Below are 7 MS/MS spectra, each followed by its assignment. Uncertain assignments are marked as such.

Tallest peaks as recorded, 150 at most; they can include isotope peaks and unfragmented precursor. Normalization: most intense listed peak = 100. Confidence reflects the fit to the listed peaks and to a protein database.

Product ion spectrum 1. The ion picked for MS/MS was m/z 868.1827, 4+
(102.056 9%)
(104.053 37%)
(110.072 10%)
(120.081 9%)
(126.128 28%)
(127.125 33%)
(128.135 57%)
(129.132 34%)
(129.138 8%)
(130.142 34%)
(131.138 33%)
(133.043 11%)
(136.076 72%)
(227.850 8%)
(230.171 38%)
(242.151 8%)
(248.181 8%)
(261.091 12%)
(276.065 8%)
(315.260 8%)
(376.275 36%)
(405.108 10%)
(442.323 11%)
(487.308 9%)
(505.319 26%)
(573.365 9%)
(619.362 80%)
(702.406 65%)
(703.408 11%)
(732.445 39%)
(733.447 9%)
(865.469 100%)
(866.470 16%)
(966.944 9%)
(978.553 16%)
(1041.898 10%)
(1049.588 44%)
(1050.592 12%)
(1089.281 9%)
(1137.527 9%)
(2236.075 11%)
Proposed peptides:
1. [TMT6plex]-LVMEYLAIC[Carbamidomethyl]DEC[Carbamidomethyl]YITEMEMLLNEK[TMT6plex] as its M+1 isotope, probability 0.90
Observed mass: 3468.702 Da (M+1 peak)
Fragment ions: immonium E at 102.056 | immonium M at 104.053 | tag reporter at 126.128 | tag reporter at 127.125 | tag reporter at 128.135 | tag reporter at 129.132 | tag reporter at 129.138 | tag reporter at 130.142 | tag reporter at 131.138 | immonium C(cam) at 133.043 | immonium Y at 136.076 | tag ion at 230.171 | int. ME at 261.091 | int. C[Carbamidomethyl]D at 276.065 | a1 at 315.260 | y1 at 376.275 | int. C[Carbamidomethyl]DE at 405.108 | b2 at 442.323 | y2-H2O at 487.308 | y2 at 505.319 | b3 at 573.365 | y3 at 619.362 | b4 at 702.406 | b4 isotope at 703.408 | y4 at 732.445 | y4 isotope at 733.447 | b5 at 865.469 | b5 isotope at 866.470 | b6 at 978.553 | b7 at 1049.588 | b7 isotope at 1050.592

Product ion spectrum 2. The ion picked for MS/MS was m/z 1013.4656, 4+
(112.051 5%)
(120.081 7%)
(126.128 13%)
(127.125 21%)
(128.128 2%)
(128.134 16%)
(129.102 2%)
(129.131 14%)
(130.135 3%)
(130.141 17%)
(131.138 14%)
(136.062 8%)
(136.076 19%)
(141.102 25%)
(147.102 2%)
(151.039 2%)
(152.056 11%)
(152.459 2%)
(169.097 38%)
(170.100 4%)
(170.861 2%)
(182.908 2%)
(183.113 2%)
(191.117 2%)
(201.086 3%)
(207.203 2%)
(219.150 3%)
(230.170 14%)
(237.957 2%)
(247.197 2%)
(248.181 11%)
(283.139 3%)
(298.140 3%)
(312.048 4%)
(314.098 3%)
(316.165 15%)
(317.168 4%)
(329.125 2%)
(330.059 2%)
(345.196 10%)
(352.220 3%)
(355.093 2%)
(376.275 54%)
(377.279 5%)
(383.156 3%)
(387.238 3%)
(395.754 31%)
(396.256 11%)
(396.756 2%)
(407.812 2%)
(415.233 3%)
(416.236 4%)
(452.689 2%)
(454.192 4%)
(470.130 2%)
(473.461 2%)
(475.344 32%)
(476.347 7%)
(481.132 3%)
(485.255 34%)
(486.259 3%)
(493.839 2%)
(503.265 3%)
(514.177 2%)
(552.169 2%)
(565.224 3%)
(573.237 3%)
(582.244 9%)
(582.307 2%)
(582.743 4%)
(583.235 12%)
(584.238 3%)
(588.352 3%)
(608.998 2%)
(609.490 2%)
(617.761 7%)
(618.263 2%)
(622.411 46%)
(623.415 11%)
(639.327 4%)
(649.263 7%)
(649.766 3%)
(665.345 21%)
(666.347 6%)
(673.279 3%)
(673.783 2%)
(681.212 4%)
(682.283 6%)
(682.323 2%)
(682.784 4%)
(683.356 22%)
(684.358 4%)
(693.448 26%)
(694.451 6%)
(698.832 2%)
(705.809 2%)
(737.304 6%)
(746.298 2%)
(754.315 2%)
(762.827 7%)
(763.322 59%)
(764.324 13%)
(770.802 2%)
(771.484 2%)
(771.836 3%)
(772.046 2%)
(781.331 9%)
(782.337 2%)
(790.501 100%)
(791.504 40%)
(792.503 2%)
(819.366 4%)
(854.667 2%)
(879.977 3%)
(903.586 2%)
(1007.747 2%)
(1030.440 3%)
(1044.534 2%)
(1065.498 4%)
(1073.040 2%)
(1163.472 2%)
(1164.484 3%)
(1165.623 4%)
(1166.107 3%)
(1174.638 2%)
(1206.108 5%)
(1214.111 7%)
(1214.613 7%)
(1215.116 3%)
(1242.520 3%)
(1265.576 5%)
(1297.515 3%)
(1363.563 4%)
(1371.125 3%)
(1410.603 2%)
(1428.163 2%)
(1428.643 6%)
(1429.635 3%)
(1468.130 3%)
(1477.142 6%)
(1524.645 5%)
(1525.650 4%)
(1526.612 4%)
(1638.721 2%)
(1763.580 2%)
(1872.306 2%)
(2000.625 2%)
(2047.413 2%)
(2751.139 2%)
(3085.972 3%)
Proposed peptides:
1. [TMT6plex]-DAS[Phospho]PTPS[Phospho]TDAEYPANGSGADRIY[Phospho]DLNIPAFVK[TMT6plex], probability 0.60
2. [TMT6plex]-DAS[Phospho]PTPST[Phospho]DAEYPANGSGADRIY[Phospho]DLNIPAFVK[TMT6plex], probability 0.20
3. [TMT6plex]-DAS[Phospho]PTPS[Phospho]TDAEYPANGS[Phospho]GADRIYDLNIPAFVK[TMT6plex], probability 0.10
The peaks do not settle the modification site.
Observed mass: 4049.833 Da
Fragment ions for the leading candidate: immonium F at 120.081 | tag reporter at 126.128 | tag reporter at 127.125 | tag reporter at 128.128 | tag reporter at 128.134 | tag reporter at 129.131 | tag reporter at 130.135 | tag reporter at 130.141 | tag reporter at 131.138 | immonium Y at 136.076 | int. PA-CO at 141.102 | int. PA at 169.097 | int. PA isotope at 170.100 | int. AE at 201.086 | tag ion at 230.170 | int. PAN at 283.139 | int. PAF at 316.165 | int. PAF isotope at 317.168 | b1 at 345.196 | y1 at 376.275 | y1 isotope at 377.279 | y5-NH3 2+ at 387.238 | y5 2+ at 395.754 | y5 2+ isotope at 396.256 | y5 2+ 2nd isotope at 396.756 | int. PAFV at 415.233 | b2 at 416.236 | y2 at 475.344 | y2 isotope at 476.347 | int. PS[Phospho]TD at 481.132 | b3-H3PO4 at 485.255 | b3-H3PO4 isotope at 486.259 | int. PS[Phospho]TDA at 552.169 | b3-H2O at 565.224 | b4-H3PO4 at 582.307 | b3 at 583.235 | b3 isotope at 584.238 | y3 at 622.411 | y3 isotope at 623.415 | int. PS[Phospho]TDAE at 681.212 | b5-H3PO4 at 683.356 | b5-H3PO4 isotope at 684.358 | y4 at 693.448 | y4 isotope at 694.451 | b5-H2O at 763.322 | b5-H2O isotope at 764.324 | b5 at 781.331 | b5 isotope at 782.337 | y5 at 790.501 | y5 isotope at 791.504 | y5 2nd isotope at 792.503 | y6 at 903.586 | y16 2+ at 1044.534 | y17 2+ at 1073.040 | b9-H3PO4 at 1163.472 | b9-H3PO4 isotope at 1164.484 | y20 2+ at 1214.111 | y20 2+ isotope at 1214.613 | y20 2+ 2nd isotope at 1215.116 | b11-H3PO4 at 1363.563 | b12-H3PO4 at 1526.612

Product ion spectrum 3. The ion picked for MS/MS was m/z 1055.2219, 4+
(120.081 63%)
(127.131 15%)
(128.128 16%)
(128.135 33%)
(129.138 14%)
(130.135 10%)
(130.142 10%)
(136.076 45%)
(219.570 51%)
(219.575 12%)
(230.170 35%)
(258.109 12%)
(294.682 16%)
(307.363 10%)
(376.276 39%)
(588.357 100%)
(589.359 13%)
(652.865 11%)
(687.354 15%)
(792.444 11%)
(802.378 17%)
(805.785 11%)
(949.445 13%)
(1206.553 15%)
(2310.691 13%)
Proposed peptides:
1. [TMT6plex]-DNEVDFQEYC[Carbamidomethyl]VFLSC[Carbamidomethyl]IAM[Oxidation]MC[Carbamidomethyl]NEFFEGFPDK[TMT6plex] as its M+2 isotope, probability 0.25
2. [TMT6plex]-DNEVDFQEYC[Carbamidomethyl]VFLSC[Carbamidomethyl]IAMM[Oxidation]C[Carbamidomethyl]NEFFEGFPDK[TMT6plex] as its M+2 isotope, probability 0.25
3. [TMT6plex]-DNEVDFQEYC[Carbamidomethyl]VFLSC[Carbamidomethyl]IAM[Oxidation]MC[Carbamidomethyl]N[Deamidated]EFFEGFPDK[TMT6plex] as its M+1 isotope, probability 0.10
Observed mass: 4216.858 Da (M+2 peak)
Fragment ions for the leading candidate: immonium F at 120.081 | tag reporter at 127.131 | tag reporter at 128.128 | tag reporter at 128.135 | tag reporter at 129.138 | tag reporter at 130.135 | tag reporter at 130.142 | immonium Y at 136.076 | tag ion at 230.170 | int. QE at 258.109 | y3 2+ at 294.682 | y1 at 376.276 | y3 at 588.357 | y3 isotope at 589.359 | b4 at 687.354 | y5 at 792.444 | b5 at 802.378 | b6 at 949.445 | b8 at 1206.553

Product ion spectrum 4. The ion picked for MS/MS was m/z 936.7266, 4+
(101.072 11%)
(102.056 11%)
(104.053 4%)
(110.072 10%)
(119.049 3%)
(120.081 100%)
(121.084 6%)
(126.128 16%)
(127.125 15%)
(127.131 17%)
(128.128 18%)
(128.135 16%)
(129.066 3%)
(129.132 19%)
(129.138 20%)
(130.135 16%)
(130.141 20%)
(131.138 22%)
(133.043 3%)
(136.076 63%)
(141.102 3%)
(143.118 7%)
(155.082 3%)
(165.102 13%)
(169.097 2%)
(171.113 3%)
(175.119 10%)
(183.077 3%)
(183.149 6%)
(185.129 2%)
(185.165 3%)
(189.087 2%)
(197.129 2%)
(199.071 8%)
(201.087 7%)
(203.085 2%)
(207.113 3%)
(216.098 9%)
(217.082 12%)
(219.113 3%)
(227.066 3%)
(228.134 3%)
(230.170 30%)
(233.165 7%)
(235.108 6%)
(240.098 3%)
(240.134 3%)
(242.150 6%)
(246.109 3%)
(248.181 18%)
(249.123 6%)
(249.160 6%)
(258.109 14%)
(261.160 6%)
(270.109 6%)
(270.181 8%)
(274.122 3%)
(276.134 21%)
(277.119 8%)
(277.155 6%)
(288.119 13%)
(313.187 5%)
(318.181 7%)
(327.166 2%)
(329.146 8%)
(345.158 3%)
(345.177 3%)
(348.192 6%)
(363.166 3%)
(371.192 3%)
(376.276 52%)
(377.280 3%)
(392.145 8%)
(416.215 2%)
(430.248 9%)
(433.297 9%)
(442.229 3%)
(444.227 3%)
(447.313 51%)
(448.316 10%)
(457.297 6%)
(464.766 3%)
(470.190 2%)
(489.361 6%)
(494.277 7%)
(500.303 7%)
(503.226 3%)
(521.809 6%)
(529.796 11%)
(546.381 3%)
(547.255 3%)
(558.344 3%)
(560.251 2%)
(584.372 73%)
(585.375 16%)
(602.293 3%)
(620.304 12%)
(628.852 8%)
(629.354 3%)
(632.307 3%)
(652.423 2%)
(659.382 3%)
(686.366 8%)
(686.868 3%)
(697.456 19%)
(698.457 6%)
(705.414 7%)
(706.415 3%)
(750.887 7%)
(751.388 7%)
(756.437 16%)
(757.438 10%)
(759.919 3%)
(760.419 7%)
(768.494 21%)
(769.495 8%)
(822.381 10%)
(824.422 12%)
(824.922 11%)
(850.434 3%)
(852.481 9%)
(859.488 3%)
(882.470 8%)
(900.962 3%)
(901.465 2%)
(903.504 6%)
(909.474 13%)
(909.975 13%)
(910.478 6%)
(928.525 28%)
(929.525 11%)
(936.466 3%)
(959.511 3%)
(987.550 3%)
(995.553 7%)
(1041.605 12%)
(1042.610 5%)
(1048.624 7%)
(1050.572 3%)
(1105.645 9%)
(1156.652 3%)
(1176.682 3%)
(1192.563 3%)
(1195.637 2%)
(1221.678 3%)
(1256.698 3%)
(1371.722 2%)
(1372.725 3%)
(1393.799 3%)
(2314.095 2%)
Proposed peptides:
1. [TMT6plex]-NLTFFINDEQQGPIAFDN[Deamidated]VEGLFFPAVSLNR as its M+1 isotope, probability 0.20
2. [TMT6plex]-NLTFFIN[Deamidated]DEQQGPIAFDNVEGLFFPAVSLNR as its M+1 isotope, probability 0.10
3. [TMT6plex]-NLTFFINDEQQGPIAFDNVEGLFFPAVSLNR as its M+2 isotope, probability 0.05
The 1 Da shift has two readings: isotope or deamidation.
Observed mass: 3742.877 Da (M+1 peak)
Fragment ions for the leading candidate: immonium Q at 101.072 | immonium E at 102.056 | immonium F at 120.081 | immonium F isotope at 121.084 | tag reporter at 126.128 | tag reporter at 127.125 | tag reporter at 127.131 | tag reporter at 128.128 | tag reporter at 128.135 | tag reporter at 129.132 | tag reporter at 129.138 | tag reporter at 130.135 | tag reporter at 130.141 | tag reporter at 131.138 | y1 at 175.119 | tag ion at 230.170 | b2 at 457.297 | b3 at 558.344 | y6 at 659.382 | b4 at 705.414 | b4 isotope at 706.415 | y7 at 756.437 | y7 isotope at 757.438 | b5 at 852.481 | y8 at 903.504 | y9 at 1050.572

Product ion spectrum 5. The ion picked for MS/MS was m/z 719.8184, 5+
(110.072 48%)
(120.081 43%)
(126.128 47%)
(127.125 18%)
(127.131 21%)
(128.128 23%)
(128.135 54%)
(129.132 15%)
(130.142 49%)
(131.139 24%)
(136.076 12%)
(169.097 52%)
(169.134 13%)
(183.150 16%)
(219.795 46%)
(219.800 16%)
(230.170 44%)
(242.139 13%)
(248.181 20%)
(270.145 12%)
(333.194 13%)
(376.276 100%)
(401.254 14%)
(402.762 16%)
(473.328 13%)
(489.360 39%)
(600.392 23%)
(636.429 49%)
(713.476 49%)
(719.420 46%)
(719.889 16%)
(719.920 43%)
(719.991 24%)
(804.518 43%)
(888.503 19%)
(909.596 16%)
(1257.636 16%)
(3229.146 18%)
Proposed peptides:
1. [TMT6plex]-LGSLLPVLS[Phospho]PTSLPSPLPATLETPVPAFLK[TMT6plex] as its M+1 isotope, probability 0.45
2. [TMT6plex]-LGSLLPVLSPTSLPS[Phospho]PLPATLETPVPAFLK[TMT6plex] as its M+1 isotope, probability 0.10
The peaks do not settle the modification site.
Observed mass: 3594.056 Da (M+1 peak)
Fragment ions for the leading candidate: immonium F at 120.081 | tag reporter at 126.128 | tag reporter at 127.125 | tag reporter at 127.131 | tag reporter at 128.128 | tag reporter at 128.135 | tag reporter at 129.132 | tag reporter at 130.142 | tag reporter at 131.139 | int. PA at 169.097 | tag ion at 230.170 | int. PAT at 270.145 | y1 at 376.276 | y5 2+ at 402.762 | y2 at 489.360 | b4 at 600.392 | y3 at 636.429 | b5 at 713.476 | y5 at 804.518 | b7 at 909.596

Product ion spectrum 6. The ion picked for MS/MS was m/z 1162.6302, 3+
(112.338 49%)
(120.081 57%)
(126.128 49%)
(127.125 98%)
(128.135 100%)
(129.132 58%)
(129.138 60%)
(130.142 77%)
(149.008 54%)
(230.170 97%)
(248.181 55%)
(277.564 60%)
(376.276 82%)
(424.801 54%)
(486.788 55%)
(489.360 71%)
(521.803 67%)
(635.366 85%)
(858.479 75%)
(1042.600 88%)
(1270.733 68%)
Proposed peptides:
1. [TMT6plex]-LGTVEELANLAAFLC[Carbamidomethyl]SDYASWINGAVIK[TMT6plex] as its M+2 isotope, probability 0.50
2. [TMT6plex]-LGTVEELANLAAFLC[Carbamidomethyl]SDYASWIN[Deamidated]GAVIK[TMT6plex] as its M+1 isotope, probability 0.10
The 1 Da shift has two readings: isotope or deamidation.
Observed mass: 3484.869 Da (M+2 peak)
Fragment ions for the leading candidate: immonium F at 120.081 | tag reporter at 126.128 | tag reporter at 127.125 | tag reporter at 128.135 | tag reporter at 129.132 | tag reporter at 129.138 | tag reporter at 130.142 | tag ion at 230.170 | y1 at 376.276 | y2 at 489.360 | b6 at 858.479 | b8 at 1042.600 | y10-NH3 at 1270.733

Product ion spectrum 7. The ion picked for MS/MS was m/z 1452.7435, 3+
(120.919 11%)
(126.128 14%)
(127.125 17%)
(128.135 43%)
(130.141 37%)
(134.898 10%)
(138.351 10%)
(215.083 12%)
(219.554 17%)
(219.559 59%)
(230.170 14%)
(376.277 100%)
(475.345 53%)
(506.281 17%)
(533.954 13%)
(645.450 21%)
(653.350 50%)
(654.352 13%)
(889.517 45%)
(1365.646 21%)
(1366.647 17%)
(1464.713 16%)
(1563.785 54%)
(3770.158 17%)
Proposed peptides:
1. [TMT6plex]-EFFPLDESGNVVPSDTNILDTWAAM[Oxidation]EELVDEGLVK[TMT6plex] as its M+2 isotope, probability 0.60
2. [TMT6plex]-EFFPLDESGNVVP[Oxidation]SDTNILDTWAAMEELVDEGLVK[TMT6plex] as its M+2 isotope, probability 0.20
3. [TMT6plex]-EFFPLDESGNVVPSDTNILDTW[Oxidation]AAMEELVDEGLVK[TMT6plex] as its M+2 isotope, probability 0.05
The peaks do not settle the modification site.
Observed mass: 4355.209 Da (M+2 peak)
Fragment ions for the leading candidate: tag reporter at 126.128 | tag reporter at 127.125 | tag reporter at 128.135 | tag reporter at 130.141 | tag ion at 230.170 | y1 at 376.277 | y2 at 475.345 | b2 at 506.281 | y4 at 645.450 | b3 at 653.350 | b3 isotope at 654.352 | y6 at 889.517 | b10 at 1365.646 | b10 isotope at 1366.647 | b11 at 1464.713 | b12 at 1563.785

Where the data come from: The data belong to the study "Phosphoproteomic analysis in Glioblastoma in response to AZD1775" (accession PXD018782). Organism of origin: Homo sapiens. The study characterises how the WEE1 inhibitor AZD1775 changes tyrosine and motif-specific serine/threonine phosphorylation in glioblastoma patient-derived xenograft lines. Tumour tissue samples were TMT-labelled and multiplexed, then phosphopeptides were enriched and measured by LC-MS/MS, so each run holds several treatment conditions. Proteins were proteolysed with trypsin. Fragmentation mode: HCD.